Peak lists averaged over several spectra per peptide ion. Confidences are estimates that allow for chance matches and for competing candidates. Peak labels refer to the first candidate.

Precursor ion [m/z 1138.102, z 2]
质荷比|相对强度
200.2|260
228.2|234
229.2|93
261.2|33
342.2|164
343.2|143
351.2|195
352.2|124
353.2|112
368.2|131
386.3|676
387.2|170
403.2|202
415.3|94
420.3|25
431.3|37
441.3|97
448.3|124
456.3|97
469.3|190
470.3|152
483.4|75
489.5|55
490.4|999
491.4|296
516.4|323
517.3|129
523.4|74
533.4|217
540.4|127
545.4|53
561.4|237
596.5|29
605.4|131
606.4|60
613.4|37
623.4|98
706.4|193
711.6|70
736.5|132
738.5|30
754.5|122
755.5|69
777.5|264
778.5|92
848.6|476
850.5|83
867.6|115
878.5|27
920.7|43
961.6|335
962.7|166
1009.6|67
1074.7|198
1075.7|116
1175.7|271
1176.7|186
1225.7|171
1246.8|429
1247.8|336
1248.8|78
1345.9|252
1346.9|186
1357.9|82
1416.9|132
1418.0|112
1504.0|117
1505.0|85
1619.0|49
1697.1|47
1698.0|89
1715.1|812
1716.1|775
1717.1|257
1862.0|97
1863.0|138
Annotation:
490.4,y4
605.4,y5
706.4,y6
777.5,y7
848.6,y8
961.6,y9
1074.7,y10
1175.7,y11
1246.8,y12
1345.9,y13
1416.9,y14
1504.0,y15
1715.1,y17
1862.0,y18
561.4,b5
228.2,y2-18
1697.1,y17-18
1698.0,y17-17
754.5,b7-18
386.3,a4
533.4,a5
491.4,y4 isotope
606.4,y5 isotope
778.5,y7 isotope
962.7,y9 isotope
1075.7,y10 isotope
1176.7,y11 isotope
1247.8,y12 isotope
1346.9,y13 isotope
1418.0,y14 isotope
1505.0,y15 isotope
1716.1,y17 isotope
1863.0,y18 isotope
Likeliest peptide: ADNIFPNSAVATLIAATDPFVK
Confidence: 98%
Mods: none
Chemical formula: C104H163N25O32
Calculated monoisotopic mass: 2274.1896 Da
Explained intensity: 65%
Bond coverage: 14 of 21
Residues whose order the peaks leave open: A1-I4, P6-N7, P19-K22

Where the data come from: The sample was obtained from Zea mays. The method of fragmentation was HCD. Low-resolution MS/MS; allow 0.5 m/z on fragment masses.